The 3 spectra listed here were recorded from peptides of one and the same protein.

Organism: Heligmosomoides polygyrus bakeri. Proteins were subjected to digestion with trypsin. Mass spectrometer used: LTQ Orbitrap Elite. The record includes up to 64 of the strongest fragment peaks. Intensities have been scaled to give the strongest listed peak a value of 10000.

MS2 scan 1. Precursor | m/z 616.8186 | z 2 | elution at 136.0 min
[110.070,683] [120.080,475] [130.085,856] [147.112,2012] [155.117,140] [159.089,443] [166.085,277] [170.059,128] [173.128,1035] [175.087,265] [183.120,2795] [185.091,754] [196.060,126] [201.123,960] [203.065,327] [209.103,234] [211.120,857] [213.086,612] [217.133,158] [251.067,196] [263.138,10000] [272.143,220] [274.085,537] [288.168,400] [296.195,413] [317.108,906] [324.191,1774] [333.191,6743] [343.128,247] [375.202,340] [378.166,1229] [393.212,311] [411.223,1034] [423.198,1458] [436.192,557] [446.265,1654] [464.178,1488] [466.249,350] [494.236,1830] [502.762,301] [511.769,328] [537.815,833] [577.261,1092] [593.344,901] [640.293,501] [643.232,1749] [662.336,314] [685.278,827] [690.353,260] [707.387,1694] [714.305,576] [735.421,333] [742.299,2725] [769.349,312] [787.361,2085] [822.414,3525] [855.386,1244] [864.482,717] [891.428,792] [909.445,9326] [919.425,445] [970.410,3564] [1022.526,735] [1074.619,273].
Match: [-17.0265]-QVLSDNFIWK, 99%
What each peak is: 120.080 Imm-F | 130.085 y1-NH3 | 147.112 y1 | 159.089 Imm-W | 173.128 internal LS-CO | 201.123 internal LS | 203.065 internal SD | 296.195 a3 | 317.108 internal SDN | 324.191 b3 | 333.191 y2 | 375.202 internal NFI | 393.212 b4-H2O | 411.223 b4 | 464.178 internal SDNF | 502.762 y8-H2O++ | 511.769 y8++ | 593.344 y4 | 640.293 b6 | 707.387 y5 | 769.349 b7-H2O | 787.361 b7 | 822.414 y6 | 891.428 y7-H2O | 909.445 y7 | 1022.526 y8

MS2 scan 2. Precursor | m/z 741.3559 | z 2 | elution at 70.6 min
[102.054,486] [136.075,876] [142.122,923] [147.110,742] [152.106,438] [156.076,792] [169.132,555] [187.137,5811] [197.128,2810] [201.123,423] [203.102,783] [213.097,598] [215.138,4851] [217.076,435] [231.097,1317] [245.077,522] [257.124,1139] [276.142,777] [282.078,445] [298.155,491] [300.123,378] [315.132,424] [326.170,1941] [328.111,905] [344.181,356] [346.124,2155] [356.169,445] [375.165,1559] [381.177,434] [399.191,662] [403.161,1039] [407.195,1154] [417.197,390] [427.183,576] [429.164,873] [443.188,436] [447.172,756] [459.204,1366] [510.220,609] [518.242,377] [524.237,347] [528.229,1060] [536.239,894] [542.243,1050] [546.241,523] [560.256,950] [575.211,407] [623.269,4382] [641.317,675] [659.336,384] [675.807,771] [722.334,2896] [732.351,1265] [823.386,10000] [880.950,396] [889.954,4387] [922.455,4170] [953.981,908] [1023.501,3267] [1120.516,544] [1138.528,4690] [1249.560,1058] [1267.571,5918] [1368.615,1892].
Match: LTEDTVTVSEMEK, 99%
What each peak is: 102.054 Imm-E | 147.110 y1 | 197.128 b2-H2O | 201.123 internal TV | 203.102 internal TE-CO | 215.138 b2 | 231.097 internal TE | 245.077 internal ED | 326.170 b3-H2O | 328.111 internal TED-H2O | 344.181 b3 | 346.124 internal TED | 407.195 y3 | 417.197 internal DTVT | 447.172 internal TEDT | 459.204 b4 | 536.239 y4 | 542.243 b5-H2O | 560.256 b5 | 623.269 y5 | 641.317 b6-H2O | 675.807 y12-H2O++ | 722.334 y6 | 732.351 p-H2O++ | 823.386 y7 | 922.455 y8 | 1023.501 y9 | 1120.516 y10-H2O | 1138.528 y10 | 1249.560 y11-H2O | 1267.571 y11 | 1368.615 y12

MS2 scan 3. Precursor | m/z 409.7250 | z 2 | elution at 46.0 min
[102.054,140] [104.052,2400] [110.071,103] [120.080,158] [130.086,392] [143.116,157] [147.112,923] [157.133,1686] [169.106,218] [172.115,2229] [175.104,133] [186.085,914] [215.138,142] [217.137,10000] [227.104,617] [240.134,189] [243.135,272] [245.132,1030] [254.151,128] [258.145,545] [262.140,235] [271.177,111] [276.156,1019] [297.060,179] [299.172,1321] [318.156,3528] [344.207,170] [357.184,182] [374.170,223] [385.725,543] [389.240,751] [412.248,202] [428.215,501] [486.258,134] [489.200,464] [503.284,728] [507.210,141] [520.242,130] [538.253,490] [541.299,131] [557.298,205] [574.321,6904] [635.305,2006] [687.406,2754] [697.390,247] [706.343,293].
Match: MIANLEK, 99%
What each peak is: 102.054 Imm-E | 104.052 Imm-M | 130.086 y1-NH3 | 147.112 y1 | 215.138 internal LE-CO | 217.137 a2 | 243.135 internal LE | 245.132 b2 | 258.145 y2-H2O | 276.156 y2 | 299.172 internal IAN | 344.207 y6++ | 389.240 y3 | 428.215 internal ANLE | 486.258 y4-NH3 | 503.284 y4 | 557.298 y5-NH3 | 574.321 y5 | 687.406 y6

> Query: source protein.
C-type lectin domain-containing protein (HPBE_LOCUS14505, A0A3P7ZD72).

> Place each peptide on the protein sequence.
QVLSDNFIWK (270-279), MIANLEK (536-542), LTEDTVTVSEMEK (598-610).

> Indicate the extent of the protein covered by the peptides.
30/1166 residues (3%).